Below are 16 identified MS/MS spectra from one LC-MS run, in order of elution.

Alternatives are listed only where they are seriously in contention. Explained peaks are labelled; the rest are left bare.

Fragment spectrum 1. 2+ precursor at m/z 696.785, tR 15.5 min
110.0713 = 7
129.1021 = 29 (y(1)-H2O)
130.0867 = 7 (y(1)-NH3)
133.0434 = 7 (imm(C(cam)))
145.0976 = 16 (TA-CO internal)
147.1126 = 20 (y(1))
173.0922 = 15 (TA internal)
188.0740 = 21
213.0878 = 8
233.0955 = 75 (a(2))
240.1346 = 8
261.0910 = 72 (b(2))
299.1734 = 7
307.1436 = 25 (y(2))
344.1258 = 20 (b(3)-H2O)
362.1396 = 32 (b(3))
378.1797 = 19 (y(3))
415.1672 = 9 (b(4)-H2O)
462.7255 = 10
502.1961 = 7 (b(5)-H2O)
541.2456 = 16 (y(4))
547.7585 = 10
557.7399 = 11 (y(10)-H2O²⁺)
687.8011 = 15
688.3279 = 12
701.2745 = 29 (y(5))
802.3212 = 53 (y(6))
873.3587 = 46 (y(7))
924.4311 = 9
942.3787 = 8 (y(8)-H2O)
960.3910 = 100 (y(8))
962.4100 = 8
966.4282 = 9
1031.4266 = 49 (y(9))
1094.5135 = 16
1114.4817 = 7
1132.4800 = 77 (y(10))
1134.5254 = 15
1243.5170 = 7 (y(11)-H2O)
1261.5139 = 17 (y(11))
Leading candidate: METASATC[+57.0215]YAC[+57.0215]K
Posterior probability: 0.99
PTMs: carbamidomethylation on C8 and carbamidomethylation on C11
Calculated mass: 1391.5520 Da
Intensity explained: 83%

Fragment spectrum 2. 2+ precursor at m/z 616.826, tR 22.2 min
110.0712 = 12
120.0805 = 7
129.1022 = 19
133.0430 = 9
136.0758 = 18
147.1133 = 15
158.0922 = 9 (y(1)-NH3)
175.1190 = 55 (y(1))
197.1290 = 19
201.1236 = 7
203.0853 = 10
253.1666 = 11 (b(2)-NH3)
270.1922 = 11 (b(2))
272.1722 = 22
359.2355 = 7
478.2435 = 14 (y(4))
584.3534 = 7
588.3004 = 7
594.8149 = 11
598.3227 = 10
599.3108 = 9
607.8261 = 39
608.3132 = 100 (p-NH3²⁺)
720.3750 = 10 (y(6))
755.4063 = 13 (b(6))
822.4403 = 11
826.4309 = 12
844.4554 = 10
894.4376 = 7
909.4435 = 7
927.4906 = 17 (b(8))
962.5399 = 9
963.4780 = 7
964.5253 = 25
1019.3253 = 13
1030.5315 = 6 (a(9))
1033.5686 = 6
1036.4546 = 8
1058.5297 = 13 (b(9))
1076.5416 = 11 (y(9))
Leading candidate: RLNEIEATMR
Posterior probability: 0.99
PTMs: none
Calculated mass: 1231.6343 Da
Intensity explained: 44%

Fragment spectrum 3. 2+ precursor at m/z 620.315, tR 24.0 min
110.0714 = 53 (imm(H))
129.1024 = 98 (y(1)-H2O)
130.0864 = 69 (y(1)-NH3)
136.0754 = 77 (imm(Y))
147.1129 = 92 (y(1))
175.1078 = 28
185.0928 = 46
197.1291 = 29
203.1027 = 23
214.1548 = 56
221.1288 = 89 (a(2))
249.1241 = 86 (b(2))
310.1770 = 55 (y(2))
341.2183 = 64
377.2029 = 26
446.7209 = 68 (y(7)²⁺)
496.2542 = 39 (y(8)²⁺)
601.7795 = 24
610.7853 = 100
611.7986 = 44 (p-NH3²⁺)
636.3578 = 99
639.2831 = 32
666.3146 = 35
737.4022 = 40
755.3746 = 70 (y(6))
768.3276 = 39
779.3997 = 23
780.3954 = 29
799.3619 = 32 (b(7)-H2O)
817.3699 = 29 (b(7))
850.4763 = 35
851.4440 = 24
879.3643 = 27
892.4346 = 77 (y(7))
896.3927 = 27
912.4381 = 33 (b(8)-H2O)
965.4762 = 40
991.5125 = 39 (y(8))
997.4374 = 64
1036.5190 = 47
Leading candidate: TFVHC[+57.0215]ATIYK
Posterior probability: 0.99
PTMs: carbamidomethylation on C5
Calculated mass: 1238.6118 Da
Intensity explained: 52%

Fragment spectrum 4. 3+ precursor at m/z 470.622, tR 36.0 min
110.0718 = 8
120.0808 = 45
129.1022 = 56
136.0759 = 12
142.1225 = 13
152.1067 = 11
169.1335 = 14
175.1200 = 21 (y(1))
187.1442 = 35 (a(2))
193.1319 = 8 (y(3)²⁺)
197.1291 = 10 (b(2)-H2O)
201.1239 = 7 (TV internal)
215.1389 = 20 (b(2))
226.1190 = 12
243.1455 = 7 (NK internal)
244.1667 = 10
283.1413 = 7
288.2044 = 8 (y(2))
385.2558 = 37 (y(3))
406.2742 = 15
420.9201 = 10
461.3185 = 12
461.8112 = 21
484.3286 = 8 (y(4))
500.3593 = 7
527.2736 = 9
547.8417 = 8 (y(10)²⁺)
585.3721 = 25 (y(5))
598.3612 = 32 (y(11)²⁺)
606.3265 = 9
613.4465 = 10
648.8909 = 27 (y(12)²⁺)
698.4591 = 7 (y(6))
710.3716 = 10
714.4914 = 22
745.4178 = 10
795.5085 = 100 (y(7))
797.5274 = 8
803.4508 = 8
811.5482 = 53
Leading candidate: LTTGNKPITVPLR
Posterior probability: 0.99
PTMs: none
Calculated mass: 1408.8402 Da
Intensity explained: 48%

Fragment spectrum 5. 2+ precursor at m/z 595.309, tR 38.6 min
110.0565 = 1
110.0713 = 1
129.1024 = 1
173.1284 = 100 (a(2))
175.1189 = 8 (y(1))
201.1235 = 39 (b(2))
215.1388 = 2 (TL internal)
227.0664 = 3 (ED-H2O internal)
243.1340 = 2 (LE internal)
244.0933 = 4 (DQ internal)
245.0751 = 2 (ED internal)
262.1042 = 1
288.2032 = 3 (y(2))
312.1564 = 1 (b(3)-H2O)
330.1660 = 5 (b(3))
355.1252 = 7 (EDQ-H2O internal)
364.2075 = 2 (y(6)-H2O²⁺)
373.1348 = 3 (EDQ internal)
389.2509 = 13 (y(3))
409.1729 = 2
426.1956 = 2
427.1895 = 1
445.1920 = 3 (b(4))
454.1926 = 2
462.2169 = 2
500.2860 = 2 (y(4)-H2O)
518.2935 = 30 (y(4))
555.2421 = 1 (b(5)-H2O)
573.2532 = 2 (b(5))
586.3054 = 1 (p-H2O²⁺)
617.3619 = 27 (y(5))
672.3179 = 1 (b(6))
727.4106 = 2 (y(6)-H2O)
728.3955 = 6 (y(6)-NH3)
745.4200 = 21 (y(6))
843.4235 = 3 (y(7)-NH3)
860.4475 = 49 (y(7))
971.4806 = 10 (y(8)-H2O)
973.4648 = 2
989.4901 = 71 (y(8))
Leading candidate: SLEDQVETLR
Posterior probability: 0.99
PTMs: none
Calculated mass: 1188.5986 Da
Intensity explained: 97%

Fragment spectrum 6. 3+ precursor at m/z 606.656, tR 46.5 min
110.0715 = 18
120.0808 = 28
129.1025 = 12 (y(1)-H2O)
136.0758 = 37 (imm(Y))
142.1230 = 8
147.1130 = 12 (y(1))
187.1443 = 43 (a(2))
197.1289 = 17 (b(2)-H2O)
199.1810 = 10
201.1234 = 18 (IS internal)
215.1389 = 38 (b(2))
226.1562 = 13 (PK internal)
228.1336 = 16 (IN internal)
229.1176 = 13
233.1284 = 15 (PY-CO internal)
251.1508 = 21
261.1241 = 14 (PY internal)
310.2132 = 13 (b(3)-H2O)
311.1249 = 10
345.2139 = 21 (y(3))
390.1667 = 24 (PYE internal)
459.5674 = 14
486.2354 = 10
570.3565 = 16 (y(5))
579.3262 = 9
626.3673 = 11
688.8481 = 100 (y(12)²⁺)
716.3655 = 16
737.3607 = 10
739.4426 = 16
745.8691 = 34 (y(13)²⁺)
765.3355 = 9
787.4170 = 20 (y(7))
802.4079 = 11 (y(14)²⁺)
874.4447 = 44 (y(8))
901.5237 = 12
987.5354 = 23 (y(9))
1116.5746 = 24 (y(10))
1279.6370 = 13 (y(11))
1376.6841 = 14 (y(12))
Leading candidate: LTINPYEISGC[+57.0215]PKPTK
Posterior probability: 0.99
PTMs: carbamidomethylation on C11
Calculated mass: 1816.9393 Da
Intensity explained: 74%

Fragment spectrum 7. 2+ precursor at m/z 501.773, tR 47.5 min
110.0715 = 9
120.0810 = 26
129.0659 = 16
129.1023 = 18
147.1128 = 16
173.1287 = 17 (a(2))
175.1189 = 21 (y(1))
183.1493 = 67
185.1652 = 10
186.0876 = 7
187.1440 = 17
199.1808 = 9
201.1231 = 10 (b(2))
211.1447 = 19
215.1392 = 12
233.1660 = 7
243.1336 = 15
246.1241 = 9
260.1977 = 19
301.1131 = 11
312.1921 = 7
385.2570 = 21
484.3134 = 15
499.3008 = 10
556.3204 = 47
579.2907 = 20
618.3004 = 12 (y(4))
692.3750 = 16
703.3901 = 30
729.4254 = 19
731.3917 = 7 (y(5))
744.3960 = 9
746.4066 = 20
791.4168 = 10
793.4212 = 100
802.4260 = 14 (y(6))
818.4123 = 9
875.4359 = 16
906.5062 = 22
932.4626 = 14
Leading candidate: SLALWEQR
Posterior probability: 0.90
PTMs: none
Calculated mass: 1001.5294 Da
Intensity explained: 11%

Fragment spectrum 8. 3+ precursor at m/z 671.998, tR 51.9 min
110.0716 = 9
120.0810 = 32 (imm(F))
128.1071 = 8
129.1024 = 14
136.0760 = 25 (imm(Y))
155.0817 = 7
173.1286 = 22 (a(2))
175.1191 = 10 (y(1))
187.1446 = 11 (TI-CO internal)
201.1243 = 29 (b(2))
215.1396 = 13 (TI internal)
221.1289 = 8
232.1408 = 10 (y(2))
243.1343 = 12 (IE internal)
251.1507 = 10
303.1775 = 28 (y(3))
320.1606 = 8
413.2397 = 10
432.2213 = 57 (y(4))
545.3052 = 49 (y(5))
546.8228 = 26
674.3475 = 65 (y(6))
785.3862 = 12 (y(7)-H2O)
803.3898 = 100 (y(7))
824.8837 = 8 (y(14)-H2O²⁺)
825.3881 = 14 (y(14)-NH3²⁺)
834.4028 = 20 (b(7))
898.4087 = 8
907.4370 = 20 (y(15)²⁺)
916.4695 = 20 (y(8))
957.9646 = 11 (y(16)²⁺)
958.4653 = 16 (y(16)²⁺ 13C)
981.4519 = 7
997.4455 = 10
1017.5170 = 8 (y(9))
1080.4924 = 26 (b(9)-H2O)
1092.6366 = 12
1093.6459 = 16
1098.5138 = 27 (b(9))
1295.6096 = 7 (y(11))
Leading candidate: VTFQDKDYTIEEIEAGR
Posterior probability: 0.99
PTMs: none
Calculated mass: 2012.9691 Da
Intensity explained: 81%

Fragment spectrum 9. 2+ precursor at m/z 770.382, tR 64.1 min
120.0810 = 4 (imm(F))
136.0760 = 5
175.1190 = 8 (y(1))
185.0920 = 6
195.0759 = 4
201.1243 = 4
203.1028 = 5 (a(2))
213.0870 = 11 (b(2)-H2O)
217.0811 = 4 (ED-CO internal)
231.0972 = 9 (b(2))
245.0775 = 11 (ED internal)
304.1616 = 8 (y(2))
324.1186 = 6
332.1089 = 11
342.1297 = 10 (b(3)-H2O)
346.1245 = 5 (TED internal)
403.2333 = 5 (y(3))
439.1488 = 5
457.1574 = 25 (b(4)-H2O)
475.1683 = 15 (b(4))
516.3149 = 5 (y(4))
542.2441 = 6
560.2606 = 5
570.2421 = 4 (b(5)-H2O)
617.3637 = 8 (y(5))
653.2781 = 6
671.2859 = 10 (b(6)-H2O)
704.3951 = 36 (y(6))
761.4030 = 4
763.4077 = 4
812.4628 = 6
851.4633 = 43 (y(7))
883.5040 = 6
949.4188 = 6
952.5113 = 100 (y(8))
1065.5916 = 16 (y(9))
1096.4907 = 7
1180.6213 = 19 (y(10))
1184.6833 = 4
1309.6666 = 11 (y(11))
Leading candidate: ETEDITFSTLVER
Posterior probability: 0.99
PTMs: none
Calculated mass: 1538.7464 Da
Intensity explained: 80%

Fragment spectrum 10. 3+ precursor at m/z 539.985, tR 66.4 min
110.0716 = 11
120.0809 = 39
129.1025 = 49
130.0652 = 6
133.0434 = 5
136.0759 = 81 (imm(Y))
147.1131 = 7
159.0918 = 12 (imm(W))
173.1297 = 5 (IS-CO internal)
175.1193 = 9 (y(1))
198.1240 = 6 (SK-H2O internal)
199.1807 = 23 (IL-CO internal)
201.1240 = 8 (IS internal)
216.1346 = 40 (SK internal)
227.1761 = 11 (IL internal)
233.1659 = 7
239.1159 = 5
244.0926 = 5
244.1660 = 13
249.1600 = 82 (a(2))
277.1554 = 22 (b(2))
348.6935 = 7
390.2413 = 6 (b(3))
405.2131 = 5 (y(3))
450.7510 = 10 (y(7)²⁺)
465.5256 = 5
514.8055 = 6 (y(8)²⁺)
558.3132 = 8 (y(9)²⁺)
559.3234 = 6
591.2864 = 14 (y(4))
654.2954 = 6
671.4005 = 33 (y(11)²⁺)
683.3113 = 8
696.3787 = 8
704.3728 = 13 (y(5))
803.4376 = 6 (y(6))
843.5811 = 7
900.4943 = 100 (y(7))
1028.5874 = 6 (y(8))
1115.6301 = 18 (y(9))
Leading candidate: YILISKPVIWTER
Posterior probability: 0.99
PTMs: none
Calculated mass: 1616.9290 Da
Intensity explained: 73%

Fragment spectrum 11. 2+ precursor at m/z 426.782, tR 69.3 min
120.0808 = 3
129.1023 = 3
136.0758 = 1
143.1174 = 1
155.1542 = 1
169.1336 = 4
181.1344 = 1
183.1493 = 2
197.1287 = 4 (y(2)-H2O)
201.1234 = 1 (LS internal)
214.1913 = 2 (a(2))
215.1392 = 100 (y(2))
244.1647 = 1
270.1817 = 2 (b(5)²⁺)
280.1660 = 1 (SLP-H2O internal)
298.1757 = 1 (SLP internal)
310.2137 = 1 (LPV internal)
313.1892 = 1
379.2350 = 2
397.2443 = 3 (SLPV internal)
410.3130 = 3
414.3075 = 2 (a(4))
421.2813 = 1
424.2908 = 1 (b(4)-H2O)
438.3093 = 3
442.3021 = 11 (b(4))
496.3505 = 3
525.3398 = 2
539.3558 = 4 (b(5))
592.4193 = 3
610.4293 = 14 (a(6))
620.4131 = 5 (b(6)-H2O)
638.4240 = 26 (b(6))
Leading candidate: KLSLPVPV
Posterior probability: 0.90
PTMs: none
Calculated mass: 851.5480 Da
Intensity explained: 83%

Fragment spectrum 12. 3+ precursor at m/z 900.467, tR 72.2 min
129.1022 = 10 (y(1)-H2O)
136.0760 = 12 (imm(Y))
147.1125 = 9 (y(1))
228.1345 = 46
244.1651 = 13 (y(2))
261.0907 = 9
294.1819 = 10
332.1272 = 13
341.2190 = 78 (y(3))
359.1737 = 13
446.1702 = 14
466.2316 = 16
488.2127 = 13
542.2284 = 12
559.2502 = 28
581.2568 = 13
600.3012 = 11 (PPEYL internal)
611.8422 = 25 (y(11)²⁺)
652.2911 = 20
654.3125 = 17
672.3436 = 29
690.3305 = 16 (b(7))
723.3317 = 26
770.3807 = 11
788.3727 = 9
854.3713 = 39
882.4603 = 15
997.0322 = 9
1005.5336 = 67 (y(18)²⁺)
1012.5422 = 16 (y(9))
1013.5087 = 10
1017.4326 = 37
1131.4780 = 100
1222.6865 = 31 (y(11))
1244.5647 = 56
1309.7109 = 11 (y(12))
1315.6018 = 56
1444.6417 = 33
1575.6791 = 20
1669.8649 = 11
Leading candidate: ASSTTELPPEYLTSPLSQQSQLPPK
Posterior probability: 0.90
PTMs: none
Calculated mass: 2698.3701 Da
Intensity explained: 30%

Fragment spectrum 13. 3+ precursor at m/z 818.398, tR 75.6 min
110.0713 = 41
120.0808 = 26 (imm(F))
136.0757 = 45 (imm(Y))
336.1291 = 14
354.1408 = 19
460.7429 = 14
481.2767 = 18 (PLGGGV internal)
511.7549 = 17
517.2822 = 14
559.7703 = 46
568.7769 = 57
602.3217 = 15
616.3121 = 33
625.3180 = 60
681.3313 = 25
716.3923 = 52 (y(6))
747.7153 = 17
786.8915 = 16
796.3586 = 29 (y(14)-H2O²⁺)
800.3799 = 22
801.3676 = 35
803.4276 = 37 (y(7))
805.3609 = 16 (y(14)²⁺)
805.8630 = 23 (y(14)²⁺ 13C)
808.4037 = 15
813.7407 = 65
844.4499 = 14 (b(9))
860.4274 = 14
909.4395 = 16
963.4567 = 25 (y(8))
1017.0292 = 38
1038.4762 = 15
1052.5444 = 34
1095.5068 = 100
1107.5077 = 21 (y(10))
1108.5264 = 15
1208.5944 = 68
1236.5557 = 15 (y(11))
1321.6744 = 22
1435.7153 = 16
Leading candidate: LSYPLGGGVPFEEGSC[+57.0215]SPETLTR
Posterior probability: 0.90
PTMs: carbamidomethylation on C16
Calculated mass: 2452.1580 Da
Intensity explained: 27%

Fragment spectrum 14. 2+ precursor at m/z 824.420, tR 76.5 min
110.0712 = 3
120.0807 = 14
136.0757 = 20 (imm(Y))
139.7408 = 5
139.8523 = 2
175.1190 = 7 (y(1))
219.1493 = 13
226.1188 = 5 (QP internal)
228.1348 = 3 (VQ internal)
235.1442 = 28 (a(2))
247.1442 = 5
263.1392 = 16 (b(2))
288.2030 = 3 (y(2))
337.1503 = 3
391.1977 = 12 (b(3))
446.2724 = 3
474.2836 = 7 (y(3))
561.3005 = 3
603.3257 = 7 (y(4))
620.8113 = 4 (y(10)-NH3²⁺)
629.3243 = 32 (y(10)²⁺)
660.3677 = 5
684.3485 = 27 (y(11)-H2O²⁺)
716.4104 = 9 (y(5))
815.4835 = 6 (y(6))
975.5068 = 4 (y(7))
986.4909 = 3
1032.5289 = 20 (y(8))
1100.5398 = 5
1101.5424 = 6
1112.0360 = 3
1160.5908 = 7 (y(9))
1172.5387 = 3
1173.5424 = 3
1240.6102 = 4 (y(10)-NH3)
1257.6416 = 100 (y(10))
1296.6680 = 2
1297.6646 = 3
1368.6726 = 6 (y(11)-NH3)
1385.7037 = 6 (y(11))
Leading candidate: YVQPQGC[+57.0215]VLEWIR
Posterior probability: 0.99
PTMs: carbamidomethylation on C7
Calculated mass: 1646.8239 Da
Intensity explained: 79%
Probable co-eluting peptide: FVDGLMIHSGDPVNYYVDTAVR, charge 3, m/z 823.40; its peaks: b(2) 247.14, y(4) 446.27, y(5) 561.30, y(6) 660.37, y(8) 986.49, y(9) 1100.54, b(11) 1172.54

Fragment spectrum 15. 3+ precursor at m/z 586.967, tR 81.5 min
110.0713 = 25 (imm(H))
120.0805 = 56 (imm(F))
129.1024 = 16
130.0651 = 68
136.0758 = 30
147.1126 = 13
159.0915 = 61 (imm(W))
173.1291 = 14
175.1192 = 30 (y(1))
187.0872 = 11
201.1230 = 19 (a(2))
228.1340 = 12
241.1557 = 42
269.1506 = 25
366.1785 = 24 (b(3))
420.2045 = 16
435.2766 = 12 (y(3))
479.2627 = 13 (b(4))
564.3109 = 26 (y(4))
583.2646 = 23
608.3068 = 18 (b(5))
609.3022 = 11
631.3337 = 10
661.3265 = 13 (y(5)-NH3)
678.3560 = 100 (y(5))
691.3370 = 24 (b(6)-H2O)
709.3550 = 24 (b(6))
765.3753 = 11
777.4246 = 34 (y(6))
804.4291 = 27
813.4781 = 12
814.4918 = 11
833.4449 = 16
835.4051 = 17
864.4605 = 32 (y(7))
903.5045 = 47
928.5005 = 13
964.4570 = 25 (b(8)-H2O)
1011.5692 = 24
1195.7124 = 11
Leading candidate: DIHLETWSVNEFLR
Posterior probability: 0.99
PTMs: none
Calculated mass: 1757.8737 Da
Intensity explained: 53%

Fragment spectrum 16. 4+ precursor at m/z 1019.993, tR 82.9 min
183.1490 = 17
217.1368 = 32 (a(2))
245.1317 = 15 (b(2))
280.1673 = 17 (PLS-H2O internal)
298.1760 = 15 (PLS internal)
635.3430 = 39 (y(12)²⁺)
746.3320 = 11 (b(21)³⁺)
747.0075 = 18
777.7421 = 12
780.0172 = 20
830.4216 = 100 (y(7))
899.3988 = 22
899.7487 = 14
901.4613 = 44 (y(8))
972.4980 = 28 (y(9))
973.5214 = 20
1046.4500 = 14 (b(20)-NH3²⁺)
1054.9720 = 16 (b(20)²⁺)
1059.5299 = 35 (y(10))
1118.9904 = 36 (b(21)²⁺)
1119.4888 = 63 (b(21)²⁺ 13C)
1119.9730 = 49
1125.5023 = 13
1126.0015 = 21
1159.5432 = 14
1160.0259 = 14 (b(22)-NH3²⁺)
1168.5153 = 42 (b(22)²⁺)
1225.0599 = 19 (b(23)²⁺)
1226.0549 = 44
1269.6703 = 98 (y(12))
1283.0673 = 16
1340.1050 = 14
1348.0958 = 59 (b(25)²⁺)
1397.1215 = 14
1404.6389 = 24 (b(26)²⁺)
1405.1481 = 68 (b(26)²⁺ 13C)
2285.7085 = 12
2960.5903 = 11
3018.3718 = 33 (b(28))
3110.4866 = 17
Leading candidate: MISNPTNFNHVAHMGPGDGMQVLMDLPLSAAPTVQEEK
Posterior probability: 0.90
PTMs: none
Calculated mass: 4075.9264 Da
Intensity explained: 70%

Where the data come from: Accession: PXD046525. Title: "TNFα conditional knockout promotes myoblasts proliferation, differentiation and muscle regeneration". The biological material was derived from Mus musculus. The sample: material: primary myoblasts; genotype: floxed control (Tnf flox); time: 2 days differentiation; extract: cytoplasmic protein fraction. Proteolysis: trypsin. Instrument: Orbitrap Exploris 480 (fragmentation by HCD).